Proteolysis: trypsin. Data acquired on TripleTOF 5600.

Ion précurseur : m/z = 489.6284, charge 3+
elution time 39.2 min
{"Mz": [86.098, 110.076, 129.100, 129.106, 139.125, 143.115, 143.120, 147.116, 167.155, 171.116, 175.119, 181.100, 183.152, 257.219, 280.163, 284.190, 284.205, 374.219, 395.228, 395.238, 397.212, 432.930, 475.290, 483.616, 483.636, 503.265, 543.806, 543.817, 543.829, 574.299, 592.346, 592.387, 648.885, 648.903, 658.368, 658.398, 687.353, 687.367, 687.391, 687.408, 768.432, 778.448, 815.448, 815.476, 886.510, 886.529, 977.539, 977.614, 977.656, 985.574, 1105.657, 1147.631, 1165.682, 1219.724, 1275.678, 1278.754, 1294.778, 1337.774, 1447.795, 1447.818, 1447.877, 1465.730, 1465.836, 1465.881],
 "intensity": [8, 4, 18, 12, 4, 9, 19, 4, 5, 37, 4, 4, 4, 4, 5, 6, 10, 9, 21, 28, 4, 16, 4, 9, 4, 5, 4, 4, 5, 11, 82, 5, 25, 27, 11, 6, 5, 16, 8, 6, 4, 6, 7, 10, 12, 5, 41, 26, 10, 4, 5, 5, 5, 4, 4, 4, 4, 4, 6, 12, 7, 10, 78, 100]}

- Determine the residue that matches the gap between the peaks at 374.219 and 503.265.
  The distance between the peaks is 129.046, which fits the residue mass of glutamate (E), 129.043.

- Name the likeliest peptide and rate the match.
  AVLPTVAKLAEAGAR, secure, 99%

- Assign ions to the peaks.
  175.12 y1
374.22 y4
503.27 y5
574.30 y6
687.37 y7
815.48 y8
886.51 y9
985.57 y10
543.82 y11^2+
592.35 y12^2+
648.89 y13^2+
432.93 y13^3+
171.12 b2
1165.68 y12-H2O
1278.75 y13-H2O
143.12 a2
483.62 prec-H2O^3+
86.10 imm(L/I)